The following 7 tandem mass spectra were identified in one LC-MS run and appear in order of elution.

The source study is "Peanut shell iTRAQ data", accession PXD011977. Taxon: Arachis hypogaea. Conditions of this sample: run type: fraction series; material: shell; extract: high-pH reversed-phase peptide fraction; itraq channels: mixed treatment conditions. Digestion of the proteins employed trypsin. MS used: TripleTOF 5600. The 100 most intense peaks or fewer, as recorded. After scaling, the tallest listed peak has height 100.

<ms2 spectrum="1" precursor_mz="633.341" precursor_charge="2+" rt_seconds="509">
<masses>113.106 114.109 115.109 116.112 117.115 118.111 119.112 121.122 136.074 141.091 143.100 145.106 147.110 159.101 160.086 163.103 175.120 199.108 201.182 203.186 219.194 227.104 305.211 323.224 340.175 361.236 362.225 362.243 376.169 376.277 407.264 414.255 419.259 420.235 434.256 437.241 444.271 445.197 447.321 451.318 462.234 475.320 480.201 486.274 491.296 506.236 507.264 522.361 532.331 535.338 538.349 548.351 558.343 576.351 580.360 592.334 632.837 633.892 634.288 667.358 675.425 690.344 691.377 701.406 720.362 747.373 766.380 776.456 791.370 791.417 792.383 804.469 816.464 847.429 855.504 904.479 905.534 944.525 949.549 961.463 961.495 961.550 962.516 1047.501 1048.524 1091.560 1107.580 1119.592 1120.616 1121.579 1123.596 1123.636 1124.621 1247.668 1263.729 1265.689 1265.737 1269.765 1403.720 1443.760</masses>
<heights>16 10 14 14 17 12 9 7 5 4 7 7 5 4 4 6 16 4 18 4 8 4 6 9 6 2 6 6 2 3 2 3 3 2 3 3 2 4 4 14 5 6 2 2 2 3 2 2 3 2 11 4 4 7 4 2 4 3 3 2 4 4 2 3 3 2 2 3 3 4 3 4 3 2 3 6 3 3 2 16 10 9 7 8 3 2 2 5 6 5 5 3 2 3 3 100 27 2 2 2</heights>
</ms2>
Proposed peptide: [iTRAQ8plex]-GLTVETADR
Assignment confidence: 90%
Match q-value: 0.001 | Organism: Arachis hypogaea | Neutral mass: 1264.667 Da
Fragment matches:
y1 175.120
y4 462.234
y6 690.344
y8 904.479
b2 475.320
b6 905.534
a2 447.321
reporter ion 113.106
reporter ion 114.109
reporter ion 115.109
reporter ion 116.112
reporter ion 117.115
reporter ion 118.111
reporter ion 119.112
reporter ion 121.122

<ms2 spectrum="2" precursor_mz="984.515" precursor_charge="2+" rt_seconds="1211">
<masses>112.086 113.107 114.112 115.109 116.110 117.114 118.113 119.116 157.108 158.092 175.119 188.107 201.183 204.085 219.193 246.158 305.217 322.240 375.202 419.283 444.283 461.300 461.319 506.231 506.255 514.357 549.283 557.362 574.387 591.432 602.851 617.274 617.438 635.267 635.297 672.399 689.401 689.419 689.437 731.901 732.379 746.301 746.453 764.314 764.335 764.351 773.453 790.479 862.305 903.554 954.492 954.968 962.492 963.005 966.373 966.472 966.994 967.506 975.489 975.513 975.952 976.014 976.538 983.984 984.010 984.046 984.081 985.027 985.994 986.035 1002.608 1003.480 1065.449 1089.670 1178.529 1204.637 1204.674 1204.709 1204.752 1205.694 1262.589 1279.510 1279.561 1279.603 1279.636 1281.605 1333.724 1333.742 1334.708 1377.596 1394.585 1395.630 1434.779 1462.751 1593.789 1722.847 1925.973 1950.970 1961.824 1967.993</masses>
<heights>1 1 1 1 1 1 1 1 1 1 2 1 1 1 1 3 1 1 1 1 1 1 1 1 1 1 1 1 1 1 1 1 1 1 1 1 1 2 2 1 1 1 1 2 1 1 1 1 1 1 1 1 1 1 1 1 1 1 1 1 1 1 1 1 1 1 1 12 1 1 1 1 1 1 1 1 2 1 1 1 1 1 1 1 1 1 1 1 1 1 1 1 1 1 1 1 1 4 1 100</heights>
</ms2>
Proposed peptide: [iTRAQ8plex]-RIDTLVSDEEMEAR
Assignment confidence: 90%
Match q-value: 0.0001 | Neutral mass: 1967.015 Da
Fragment matches:
y1 175.119
y2 246.158
y3 375.202
y4 506.231
y5 635.267
y6 764.314
y8 966.373
y9 1065.449
y10 1178.529
y11 1279.603
y12 1394.585
b1 461.319
b2 574.387
b3 689.419
b4 790.479
b5 903.554
b6 1002.608
b8 1204.674
b8²⁺ 602.851
b9 1333.724
b10 1462.751
b11 1593.789
b12 1722.847
y1-H2O 157.108
y1-NH3 158.092
y5-H2O 617.274
y6-H2O 746.301
y7-NH3 862.305
y12-NH3 1377.596
b2-NH3 557.362
b3-NH3 672.399
b4-NH3 773.453
prec-H2O²⁺ 975.489
prec 1967.993
R-NH3 immonium 112.086
reporter ion 113.107
reporter ion 114.112
reporter ion 115.109
reporter ion 116.110
reporter ion 117.114
reporter ion 118.113
reporter ion 119.116

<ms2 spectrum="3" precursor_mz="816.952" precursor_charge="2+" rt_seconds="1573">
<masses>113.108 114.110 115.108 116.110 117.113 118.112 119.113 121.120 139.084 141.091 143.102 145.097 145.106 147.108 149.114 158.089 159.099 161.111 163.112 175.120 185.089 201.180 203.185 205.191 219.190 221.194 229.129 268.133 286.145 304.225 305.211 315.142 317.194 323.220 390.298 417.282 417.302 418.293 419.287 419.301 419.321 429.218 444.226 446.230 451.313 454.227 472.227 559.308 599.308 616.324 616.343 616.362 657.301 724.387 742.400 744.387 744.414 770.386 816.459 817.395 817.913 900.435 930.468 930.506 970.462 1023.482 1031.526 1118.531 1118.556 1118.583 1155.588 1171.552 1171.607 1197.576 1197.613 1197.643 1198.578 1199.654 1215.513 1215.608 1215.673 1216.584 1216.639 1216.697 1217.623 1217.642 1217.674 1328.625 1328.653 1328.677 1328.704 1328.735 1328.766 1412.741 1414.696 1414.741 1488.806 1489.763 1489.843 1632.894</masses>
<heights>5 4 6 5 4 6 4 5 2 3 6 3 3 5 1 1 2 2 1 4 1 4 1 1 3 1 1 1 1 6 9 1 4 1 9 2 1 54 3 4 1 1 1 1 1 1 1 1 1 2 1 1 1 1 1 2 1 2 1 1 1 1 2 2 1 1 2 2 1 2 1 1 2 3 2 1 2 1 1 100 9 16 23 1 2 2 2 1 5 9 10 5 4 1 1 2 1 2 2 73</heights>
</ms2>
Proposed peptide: [iTRAQ8plex]-IPSTWQGIEAAR
Assignment confidence: 99%
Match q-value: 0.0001 | Neutral mass: 1631.889 Da
Fragment matches:
y1 175.120
y3 317.194
y4 446.230
y5 559.308
y6 616.343
y7 744.387
y8 930.468
y9 1031.526
y10 1118.556
y11 1215.608
b1 418.293
y1-NH3 158.089
y2-NH3 229.129
y6-NH3 599.308
y11-H2O 1197.613
a1 390.298
prec 1632.894
int. WQ 315.142
int. PSTWQG 657.301
intact tag 305.211
reporter ion 113.108
reporter ion 114.110
reporter ion 115.108
reporter ion 116.110
reporter ion 117.113
reporter ion 118.112
reporter ion 119.113
reporter ion 121.120
b1+i 419.301

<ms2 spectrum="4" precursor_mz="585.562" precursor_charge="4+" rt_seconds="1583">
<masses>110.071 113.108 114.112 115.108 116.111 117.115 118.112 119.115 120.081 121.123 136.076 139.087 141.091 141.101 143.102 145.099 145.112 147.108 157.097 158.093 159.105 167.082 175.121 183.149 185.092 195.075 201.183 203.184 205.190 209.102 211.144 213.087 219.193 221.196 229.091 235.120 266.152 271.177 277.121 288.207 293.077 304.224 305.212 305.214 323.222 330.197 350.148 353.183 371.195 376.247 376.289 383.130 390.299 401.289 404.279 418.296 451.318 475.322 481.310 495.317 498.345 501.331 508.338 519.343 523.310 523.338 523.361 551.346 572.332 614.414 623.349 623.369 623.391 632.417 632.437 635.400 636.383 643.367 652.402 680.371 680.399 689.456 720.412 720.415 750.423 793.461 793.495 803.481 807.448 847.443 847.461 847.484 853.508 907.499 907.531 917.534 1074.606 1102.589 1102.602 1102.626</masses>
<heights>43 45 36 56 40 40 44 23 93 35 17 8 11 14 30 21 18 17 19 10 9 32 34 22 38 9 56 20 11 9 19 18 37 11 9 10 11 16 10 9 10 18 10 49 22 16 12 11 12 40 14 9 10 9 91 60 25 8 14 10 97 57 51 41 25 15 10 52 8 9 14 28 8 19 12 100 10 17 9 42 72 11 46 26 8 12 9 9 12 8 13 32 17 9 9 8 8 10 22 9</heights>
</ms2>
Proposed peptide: [iTRAQ8plex]-LTLGGGNNAFPSVSPDGK[iTRAQ8plex]
Assignment confidence: 99%
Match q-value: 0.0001 | Neutral mass: 2338.219 Da
Fragment matches:
y1 451.318
y2 508.338
y3 623.369
y4 720.415
y5 807.448
b1 418.296
b2 519.343
b3 632.437
b4 689.456
b6 803.481
b7 917.534
b9 1102.626
b2-H2O 501.331
b3-H2O 614.414
a1 390.299
intact tag 305.212
reporter ion 113.108
reporter ion 114.112
reporter ion 115.108
reporter ion 116.111
reporter ion 117.115
reporter ion 118.112
reporter ion 119.115
reporter ion 121.123

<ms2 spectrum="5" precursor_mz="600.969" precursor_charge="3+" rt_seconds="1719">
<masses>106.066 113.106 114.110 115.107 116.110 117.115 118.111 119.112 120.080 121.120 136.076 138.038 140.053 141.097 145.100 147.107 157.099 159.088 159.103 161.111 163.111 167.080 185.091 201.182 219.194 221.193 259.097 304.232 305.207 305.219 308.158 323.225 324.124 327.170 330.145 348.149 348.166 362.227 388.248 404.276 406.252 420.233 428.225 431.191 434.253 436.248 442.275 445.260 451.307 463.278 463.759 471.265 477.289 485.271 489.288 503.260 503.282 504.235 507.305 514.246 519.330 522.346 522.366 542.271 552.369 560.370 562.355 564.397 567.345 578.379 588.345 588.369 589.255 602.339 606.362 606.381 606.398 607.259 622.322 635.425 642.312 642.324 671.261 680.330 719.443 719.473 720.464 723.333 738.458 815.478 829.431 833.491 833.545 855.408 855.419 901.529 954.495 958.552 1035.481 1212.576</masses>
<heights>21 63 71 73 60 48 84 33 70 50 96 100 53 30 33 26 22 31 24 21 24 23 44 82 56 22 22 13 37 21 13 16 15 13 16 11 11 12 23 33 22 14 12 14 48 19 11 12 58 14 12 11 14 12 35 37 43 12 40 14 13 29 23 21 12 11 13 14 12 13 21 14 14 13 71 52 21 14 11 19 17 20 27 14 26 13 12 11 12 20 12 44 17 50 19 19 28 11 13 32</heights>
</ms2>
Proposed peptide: [iTRAQ8plex]-TTVINLPSPSYTM[Oxidation]G
Assignment confidence: 99%
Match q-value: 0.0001 | Neutral mass: 1799.885 Da
Fragment matches:
y3 324.124
y6 671.261
b1 406.252
b2 507.305
b3 606.381
b4 719.473
b5 833.491
b2-H2O 489.288
b3-H2O 588.369
b5-H2O 815.478
a3 578.379
Y immonium 136.076
reporter ion 113.106
reporter ion 114.110
reporter ion 115.107
reporter ion 116.110
reporter ion 117.115
reporter ion 118.111
reporter ion 119.112
reporter ion 121.120

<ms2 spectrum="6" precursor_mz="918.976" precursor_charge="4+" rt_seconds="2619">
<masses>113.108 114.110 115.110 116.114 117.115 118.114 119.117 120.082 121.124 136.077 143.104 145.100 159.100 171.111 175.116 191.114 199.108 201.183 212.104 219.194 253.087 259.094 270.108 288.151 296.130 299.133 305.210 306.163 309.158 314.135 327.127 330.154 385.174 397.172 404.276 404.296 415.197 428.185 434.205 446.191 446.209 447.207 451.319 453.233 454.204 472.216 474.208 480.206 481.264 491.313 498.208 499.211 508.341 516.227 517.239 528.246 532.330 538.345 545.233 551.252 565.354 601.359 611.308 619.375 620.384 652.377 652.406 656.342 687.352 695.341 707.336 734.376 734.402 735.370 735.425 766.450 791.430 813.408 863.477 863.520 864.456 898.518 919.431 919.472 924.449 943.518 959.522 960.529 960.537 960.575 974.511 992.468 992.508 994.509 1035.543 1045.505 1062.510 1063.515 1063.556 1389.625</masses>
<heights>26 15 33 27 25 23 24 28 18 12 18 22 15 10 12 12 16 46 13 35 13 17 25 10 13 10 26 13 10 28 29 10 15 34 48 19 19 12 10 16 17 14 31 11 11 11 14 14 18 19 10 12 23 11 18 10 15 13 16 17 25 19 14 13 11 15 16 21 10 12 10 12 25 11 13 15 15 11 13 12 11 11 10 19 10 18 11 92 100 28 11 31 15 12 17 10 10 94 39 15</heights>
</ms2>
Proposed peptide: [iTRAQ8plex]-VSQNGSNAPGDGFAFFIAPTDTTIPPNSGGK[iTRAQ8plex]
Assignment confidence: 90%
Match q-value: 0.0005 | Neutral mass: 3671.875 Da
Fragment matches:
y1 451.319
y2 508.341
y3 565.354
y4 652.406
y5 766.450
y6 863.477
y7 960.537
y16²⁺ 960.529
b1 404.276
b2 491.313
b3 619.375
y7-NH3 943.518
y11-NH3²⁺ 687.352
b3-H2O 601.359
b8-NH3 1045.505
int. PGD 270.108
int. PPN 309.158
int. PTD 314.135
int. APTD 385.174
int. PTDTT 516.227
int. PGDGFA 545.233
reporter ion 113.108
reporter ion 114.110
reporter ion 115.110
reporter ion 116.114
reporter ion 117.115
reporter ion 118.114
reporter ion 119.117

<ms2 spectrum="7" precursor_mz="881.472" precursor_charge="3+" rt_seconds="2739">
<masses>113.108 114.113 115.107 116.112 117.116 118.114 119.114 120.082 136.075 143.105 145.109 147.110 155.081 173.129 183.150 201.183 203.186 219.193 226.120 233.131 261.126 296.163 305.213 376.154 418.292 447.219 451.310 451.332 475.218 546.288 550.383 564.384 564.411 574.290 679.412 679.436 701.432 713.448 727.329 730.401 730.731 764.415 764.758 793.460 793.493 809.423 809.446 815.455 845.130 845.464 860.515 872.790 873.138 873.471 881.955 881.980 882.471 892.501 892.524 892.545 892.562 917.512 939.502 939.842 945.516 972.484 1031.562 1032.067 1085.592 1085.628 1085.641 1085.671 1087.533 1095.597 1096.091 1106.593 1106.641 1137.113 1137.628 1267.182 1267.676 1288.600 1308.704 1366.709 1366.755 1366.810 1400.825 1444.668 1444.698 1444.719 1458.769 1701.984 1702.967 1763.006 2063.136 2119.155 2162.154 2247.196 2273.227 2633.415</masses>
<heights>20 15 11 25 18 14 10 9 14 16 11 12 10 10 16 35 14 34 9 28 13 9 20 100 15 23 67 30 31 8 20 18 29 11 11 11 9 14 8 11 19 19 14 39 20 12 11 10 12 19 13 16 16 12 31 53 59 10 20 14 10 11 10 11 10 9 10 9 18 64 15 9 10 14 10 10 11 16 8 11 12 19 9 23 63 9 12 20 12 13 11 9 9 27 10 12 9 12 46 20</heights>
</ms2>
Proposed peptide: [iTRAQ8plex]-IEFDYDSNVGIPGAFYVK[iTRAQ8plex]
Assignment confidence: 99%
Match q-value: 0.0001 | Neutral mass: 2641.394 Da
Fragment matches:
y1 451.310
y2 550.383
y3 713.448
y4 860.515
y7 1085.628
b1 418.292
b4 809.423
b5 972.484
b6 1087.533
b8 1288.600
b10 1444.698
Y immonium 136.075
intact tag 305.213
reporter ion 113.108
reporter ion 114.113
reporter ion 115.107
reporter ion 116.112
reporter ion 117.116
reporter ion 118.114
reporter ion 119.114